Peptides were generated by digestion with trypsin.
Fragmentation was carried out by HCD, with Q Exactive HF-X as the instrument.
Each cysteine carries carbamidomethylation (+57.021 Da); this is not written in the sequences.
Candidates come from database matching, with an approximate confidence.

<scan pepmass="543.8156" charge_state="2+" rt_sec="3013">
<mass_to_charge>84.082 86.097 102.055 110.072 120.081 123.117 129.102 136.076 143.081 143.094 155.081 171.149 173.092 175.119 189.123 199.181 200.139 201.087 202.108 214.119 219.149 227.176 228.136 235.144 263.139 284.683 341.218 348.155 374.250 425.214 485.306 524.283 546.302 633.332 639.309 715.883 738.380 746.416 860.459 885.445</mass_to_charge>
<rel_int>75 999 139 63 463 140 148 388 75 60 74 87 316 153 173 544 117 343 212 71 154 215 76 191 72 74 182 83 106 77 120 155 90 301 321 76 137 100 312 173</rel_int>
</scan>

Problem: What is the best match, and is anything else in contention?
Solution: IINISSINGR (secure)

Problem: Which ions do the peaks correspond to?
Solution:
m/z 86.097: imm. L/I
m/z 175.119: y(1)
m/z 199.181: a(2)
m/z 227.176: b(2)
m/z 341.218: b(3)
m/z 546.302: y(5)
m/z 633.332: y(6)
m/z 746.416: y(7)
m/z 860.459: y(8)

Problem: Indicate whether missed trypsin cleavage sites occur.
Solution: No site was missed.

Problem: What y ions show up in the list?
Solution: y1, y5, y6, y7 and y8.